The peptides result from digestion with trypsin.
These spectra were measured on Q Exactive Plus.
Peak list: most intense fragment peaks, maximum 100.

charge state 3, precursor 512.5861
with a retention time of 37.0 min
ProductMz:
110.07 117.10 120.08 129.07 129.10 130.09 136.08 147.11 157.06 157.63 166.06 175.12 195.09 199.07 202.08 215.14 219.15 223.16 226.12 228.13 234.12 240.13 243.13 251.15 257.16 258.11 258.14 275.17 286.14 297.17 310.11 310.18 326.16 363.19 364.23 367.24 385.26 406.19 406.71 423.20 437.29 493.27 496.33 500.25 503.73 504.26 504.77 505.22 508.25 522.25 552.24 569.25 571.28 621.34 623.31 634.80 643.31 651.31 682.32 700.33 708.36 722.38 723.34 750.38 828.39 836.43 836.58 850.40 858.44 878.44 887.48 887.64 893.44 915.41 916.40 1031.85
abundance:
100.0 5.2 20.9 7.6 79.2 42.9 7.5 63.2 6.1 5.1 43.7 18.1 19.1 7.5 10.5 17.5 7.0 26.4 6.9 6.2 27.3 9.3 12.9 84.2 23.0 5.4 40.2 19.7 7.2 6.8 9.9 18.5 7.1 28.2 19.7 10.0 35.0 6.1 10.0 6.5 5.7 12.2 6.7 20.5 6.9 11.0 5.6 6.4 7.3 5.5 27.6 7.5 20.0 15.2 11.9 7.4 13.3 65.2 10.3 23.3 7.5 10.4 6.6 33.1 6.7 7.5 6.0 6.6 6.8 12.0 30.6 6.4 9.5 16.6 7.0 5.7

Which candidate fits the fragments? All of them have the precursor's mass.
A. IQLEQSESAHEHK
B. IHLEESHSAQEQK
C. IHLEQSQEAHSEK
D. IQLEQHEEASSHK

C

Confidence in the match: 0.99
Peak annotations: 110.07 (H immonium) | 129.10 (y(1)-H2O) | 130.09 (y(1)-NH3) | 147.11 (y(1)) | 215.14 (LE-CO internal) | 223.16 (a(2)) | 243.13 (LE internal) | 251.15 (b(2)) | 258.11 (EQ internal) | 258.14 (y(2)-H2O) | 286.14 (y(5)^2+) | 363.19 (y(3)) | 364.23 (b(3)) | 406.19 (y(7)-NH3^2+) | 493.27 (b(4)) | 500.25 (y(4)) | 508.25 (HLEQ internal) | 522.25 (y(9)^2+) | 571.28 (y(5)) | 621.34 (b(5)) | 634.80 (y(11)-NH3^2+) | 643.31 (y(11)^2+) | 682.32 (y(6)-H2O) | 700.33 (y(6)) | 708.36 (b(6)) | 828.39 (y(7)) | 836.43 (b(7)) | 915.41 (y(8))